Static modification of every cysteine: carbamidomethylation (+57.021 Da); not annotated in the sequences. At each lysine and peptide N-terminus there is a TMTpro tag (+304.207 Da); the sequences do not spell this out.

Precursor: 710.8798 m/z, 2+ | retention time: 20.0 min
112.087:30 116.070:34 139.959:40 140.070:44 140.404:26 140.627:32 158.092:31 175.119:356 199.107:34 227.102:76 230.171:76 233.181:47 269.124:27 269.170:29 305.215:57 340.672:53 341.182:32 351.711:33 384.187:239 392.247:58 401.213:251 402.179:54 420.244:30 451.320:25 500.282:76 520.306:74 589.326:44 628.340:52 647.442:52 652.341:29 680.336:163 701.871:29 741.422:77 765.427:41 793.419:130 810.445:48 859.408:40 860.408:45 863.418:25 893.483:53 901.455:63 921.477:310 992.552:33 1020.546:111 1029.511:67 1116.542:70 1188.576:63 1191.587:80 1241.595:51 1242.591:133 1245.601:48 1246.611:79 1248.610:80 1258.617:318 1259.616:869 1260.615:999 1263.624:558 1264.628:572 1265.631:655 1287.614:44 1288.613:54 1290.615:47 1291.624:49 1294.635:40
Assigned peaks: y1 (175.119); b5 (921.477); y3 (401.213); y3-NH3 (384.187); b3 (680.336); b4 (793.419); b6 (1020.546); y6 (741.422); y4 (500.282); b2 (520.306); y8 (1029.511); y7 (901.455); b1 (392.247); intact tag (305.215); internal-QCL (402.179); a5 (893.483); y5 (628.340); a4 (765.427); a6 (992.552); y1-NH3 (158.092); R-NH3 immonium (112.087); a3 (652.341); precursor-H2O²⁺ (701.871)
Best candidate: SQCLQVPER
Chance of being right: 99%
Modified residues: only the fixed ones | Elemental formula: C53[13C]7H102N16[15N]2O19S | Calculated mass: 1419.7465 Da | Intensity explained: 29% | Bond coverage: 7 of 8 | Organism: Homo sapiens | Neutral mass: 1419.745 Da

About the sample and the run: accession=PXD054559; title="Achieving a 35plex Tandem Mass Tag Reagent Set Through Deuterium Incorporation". The material is from Homo sapiens. Conditions of this sample: material: cells. Protein digestion was performed with trypsin. Peptide fragmentation: HCD.